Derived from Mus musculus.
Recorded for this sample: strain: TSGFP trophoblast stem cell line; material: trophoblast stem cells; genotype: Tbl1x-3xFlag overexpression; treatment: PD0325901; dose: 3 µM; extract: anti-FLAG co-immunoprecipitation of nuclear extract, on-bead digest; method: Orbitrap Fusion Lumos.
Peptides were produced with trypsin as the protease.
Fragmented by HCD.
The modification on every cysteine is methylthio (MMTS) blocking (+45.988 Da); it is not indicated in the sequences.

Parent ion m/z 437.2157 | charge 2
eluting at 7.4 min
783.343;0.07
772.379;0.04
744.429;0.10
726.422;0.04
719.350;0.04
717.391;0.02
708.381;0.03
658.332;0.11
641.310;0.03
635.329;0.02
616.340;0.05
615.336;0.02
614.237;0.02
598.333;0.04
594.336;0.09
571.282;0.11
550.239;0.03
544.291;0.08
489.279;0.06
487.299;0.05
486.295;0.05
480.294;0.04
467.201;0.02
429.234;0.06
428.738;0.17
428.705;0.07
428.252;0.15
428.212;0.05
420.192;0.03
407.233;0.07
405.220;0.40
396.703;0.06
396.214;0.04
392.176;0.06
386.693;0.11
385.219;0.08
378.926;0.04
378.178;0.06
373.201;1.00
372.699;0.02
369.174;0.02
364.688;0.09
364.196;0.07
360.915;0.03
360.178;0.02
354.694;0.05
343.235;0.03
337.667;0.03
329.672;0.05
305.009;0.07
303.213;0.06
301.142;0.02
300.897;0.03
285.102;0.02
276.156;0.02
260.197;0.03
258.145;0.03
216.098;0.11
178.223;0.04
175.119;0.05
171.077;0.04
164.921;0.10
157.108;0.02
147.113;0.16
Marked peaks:
147.11  y1 +K
260.20  y2 +L
407.23  y3 +M(ox)
544.29  y4 +H
658.33  y5 +N
329.67  y5²⁺
772.38  y6 +N
386.69  y6²⁺
216.10  b2 +TN
467.20  b4 +NH
614.24  b5 +M(ox)
343.24  y3-CH4SO
480.29  y4-CH4SO
594.34  y5-CH4SO
641.31  y5-NH3
708.38  y6-CH4SO
354.69  y6-CH4SO²⁺
378.18  y6-NH3²⁺
550.24  b5-CH4SO
405.22  prec-CH4SO²⁺
428.21  prec-H2O²⁺
428.71  prec-NH3²⁺
Peptide call: TNNHM(ox)LK (secure)
Mods: oxidation on M5; Molecular formula: C35H60N12O12S; Calculated mass: 872.4174 Da; Bond coverage: 6 of 6